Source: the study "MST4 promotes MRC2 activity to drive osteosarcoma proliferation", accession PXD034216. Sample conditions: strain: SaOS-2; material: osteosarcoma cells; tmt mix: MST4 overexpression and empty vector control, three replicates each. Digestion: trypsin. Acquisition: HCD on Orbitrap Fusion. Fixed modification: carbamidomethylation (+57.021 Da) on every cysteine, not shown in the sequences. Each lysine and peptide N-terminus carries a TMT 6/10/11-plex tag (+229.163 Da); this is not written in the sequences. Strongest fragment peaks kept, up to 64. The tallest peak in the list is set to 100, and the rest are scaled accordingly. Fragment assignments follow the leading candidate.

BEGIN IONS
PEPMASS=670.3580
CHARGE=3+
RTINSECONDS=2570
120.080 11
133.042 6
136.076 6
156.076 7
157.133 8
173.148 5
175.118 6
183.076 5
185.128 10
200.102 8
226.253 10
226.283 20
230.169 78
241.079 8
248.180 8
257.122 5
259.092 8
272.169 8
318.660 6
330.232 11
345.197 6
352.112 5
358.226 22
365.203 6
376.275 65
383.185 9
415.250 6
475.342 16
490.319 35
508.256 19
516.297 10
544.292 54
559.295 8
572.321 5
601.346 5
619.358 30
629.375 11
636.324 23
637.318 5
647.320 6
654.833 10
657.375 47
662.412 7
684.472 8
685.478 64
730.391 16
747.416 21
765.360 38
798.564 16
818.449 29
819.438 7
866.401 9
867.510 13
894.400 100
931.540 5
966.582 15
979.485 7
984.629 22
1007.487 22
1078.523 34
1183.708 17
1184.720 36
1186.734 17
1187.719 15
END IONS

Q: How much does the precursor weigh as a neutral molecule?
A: Take the m/z, subtract 1.00728, multiply what remains by 3, and you get 2008.052 Da.

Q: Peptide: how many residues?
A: 13 amino acid residues.

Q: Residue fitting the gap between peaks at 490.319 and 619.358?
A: The difference is 129.039, which corresponds to glutamate (E), residue mass 129.043.

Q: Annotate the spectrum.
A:
* 376.275 = y1 +K
* 490.319 = y2 +N
* 619.358 = y3 +E
* 747.416 = y4 +Q
* 818.449 = y5 +A
* 931.540 = y6 +I
* 345.197 = b1 +D
* 508.256 = b2 +Y
* 636.324 = b3 +Q
* 765.360 = b4 +E
* 894.400 = b5 +E
* 1007.487 = b6 +I
* 1078.523 = b7 +A
* 601.346 = y3-H2O
* 730.391 = y4-NH3
* 365.203 = y4-H2O++
* 979.485 = a6
* 136.076 = imm(Y)
* 230.169 = intact tag

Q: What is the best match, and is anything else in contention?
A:
- DYQEEIAIAQENK: 0.99

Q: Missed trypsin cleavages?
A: There are none.